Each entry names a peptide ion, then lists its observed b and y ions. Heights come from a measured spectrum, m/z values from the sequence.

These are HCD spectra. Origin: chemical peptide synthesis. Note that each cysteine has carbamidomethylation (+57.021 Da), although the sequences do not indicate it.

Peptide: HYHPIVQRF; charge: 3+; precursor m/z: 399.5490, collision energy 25
166.086 30 y1
219.598 80 b3²⁺
268.124 30 b4²⁺
301.130 220 b2
322.187 20 y2
324.666 90 b5²⁺
374.200 30 b6²⁺
380.229 639 y6²⁺
438.188 330 b3
450.246 170 y3
530.290 30 y8²⁺
535.241 10 b4
549.314 999 y4
648.325 20 b5
662.398 210 y5
759.451 160 y6

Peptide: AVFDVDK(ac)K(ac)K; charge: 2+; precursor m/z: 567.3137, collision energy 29
147.113 60 y1
171.113 480 b2
317.218 130 y2
318.181 50 b3
351.213 60 y5²⁺
433.208 100 b4
482.261 410 y7²⁺
487.324 140 y3
531.795 20 y8²⁺
532.277 20 b5
602.351 440 y4
647.304 30 b6
701.419 480 y5
816.446 609 y6
963.515 999 y7

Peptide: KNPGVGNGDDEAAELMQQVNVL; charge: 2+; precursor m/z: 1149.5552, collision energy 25
231.170 20 y2
243.145 120 b2
345.213 50 y3
397.219 20 b4
444.282 50 y4
496.288 140 b5
553.309 20 b6
572.340 100 y5
667.352 30 b7
677.797 50 b14²⁺
700.399 80 y6
724.374 10 b8
734.339 70 b15²⁺
799.859 50 b16²⁺
831.439 60 y7
839.401 40 b9
863.889 120 b17²⁺
927.918 340 b18²⁺
944.523 40 y8
954.428 60 b10
977.452 390 b19²⁺
1034.474 330 b20²⁺
1073.566 30 y9
1083.470 70 b11
1084.008 999 b21²⁺
1144.603 20 y10
1154.507 70 b12
1225.544 90 b13
1354.587 70 b14
1467.671 40 b15
1598.712 20 b16

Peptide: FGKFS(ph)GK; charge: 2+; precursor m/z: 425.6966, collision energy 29
147.113 999 y1
204.134 240 y2
205.097 460 b2
323.652 90 y5²⁺
333.192 150 b3
352.162 130 y6²⁺
480.261 80 b4
518.201 90 y4
646.296 130 y5
703.317 609 y6

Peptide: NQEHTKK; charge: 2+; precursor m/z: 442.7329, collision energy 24
147.113 949 y1
243.109 519 b2
275.208 170 y2
369.680 80 b6²⁺
372.151 140 b3
376.255 230 y3
385.711 380 y6²⁺
509.210 160 b4
513.314 320 y4
610.258 200 b5
642.357 999 y5
738.353 360 b6
770.416 80 y6

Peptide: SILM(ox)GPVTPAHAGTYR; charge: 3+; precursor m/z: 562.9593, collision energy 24
201.123 280 b2
314.207 180 b3
352.677 30 y6²⁺
436.722 110 y8²⁺
461.243 130 b4
487.246 120 y9²⁺
496.251 889 y4
518.264 30 b5
536.780 10 y10²⁺
567.289 50 y5
585.307 250 y11²⁺
613.817 999 y12²⁺
615.317 60 b6
687.335 599 y13²⁺
704.347 20 y6
743.877 490 y14²⁺
872.437 150 y8
973.485 40 y9
1226.628 20 y12

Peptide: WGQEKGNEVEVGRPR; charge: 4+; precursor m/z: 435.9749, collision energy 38
175.119 150 y1
243.151 50 y4²⁺
244.108 20 b2
272.172 220 y2
292.685 320 y5²⁺
357.206 240 y6²⁺
406.741 330 y7²⁺
414.230 50 y11³⁺
428.273 40 y3
471.262 180 y8²⁺
485.294 120 y4
518.938 40 y14³⁺
528.283 180 y9²⁺
556.794 999 y10²⁺
584.363 90 y5
620.841 300 y11²⁺
685.363 240 y12²⁺
713.405 120 y6
812.474 50 y7
1112.581 30 y10

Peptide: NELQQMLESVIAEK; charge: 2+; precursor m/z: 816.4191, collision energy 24
147.113 180 y1
244.093 949 b2
276.155 120 y2
347.193 450 y3
357.177 839 b3
460.277 340 y4
485.235 280 b4
559.345 110 y5
574.305 40 y10²⁺
613.294 200 b5
638.334 160 y11²⁺
646.377 380 y6
694.876 360 y12²⁺
744.334 200 b6
775.420 480 y7
857.419 90 b7
888.504 659 y8
986.461 70 b8
1019.544 859 y9
1073.493 40 b9
1147.603 999 y10
1172.562 30 b10
1275.661 779 y11
1285.646 70 b11
1356.683 40 b12
1388.745 300 y12

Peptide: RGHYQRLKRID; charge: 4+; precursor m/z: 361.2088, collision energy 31
134.045 50 y1
176.098 300 b3²⁺
214.130 240 b2
247.129 30 y2
257.630 10 b4²⁺
266.809 30 b6³⁺
321.659 30 b5²⁺
347.202 70 b8³⁺
351.189 480 b3
364.549 60 y8³⁺
399.236 40 b9³⁺
399.710 20 b6²⁺
400.759 70 y6²⁺
403.230 60 y3
410.235 70 y9³⁺
429.242 40 y10³⁺
464.788 450 y7²⁺
520.299 40 b8²⁺
531.325 60 y4
546.320 999 y8²⁺
614.849 20 y9²⁺
643.360 40 y10²⁺
644.409 70 y5

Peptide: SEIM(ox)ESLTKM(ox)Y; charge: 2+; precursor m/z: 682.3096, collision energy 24
182.081 187 y1
217.082 500 b2
329.117 593 y2
330.166 250 b3
457.212 406 y3
477.201 281 b4
517.730 125 y8²⁺
518.255 125 b9²⁺
558.259 437 y4
574.272 999 y9²⁺
591.773 531 b10²⁺
606.244 187 b5
671.343 187 y5
693.276 125 b6
758.375 375 y6
806.360 156 b7
887.418 375 y7
907.408 281 b8
1034.453 531 y8
1035.503 468 b9
1147.537 219 y9
1182.538 94 b10

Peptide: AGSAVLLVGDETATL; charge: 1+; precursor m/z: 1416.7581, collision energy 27
287.135 30 b4
386.203 190 b5
499.287 440 b6
612.372 999 b7
706.325 60 y7
711.440 879 b8
768.461 150 b9
805.394 270 y8
883.488 170 b10
918.478 210 y9
1012.531 260 b11
1031.562 130 y10
1113.579 230 b12
1130.630 20 y11
1184.616 170 b13
1285.663 150 b14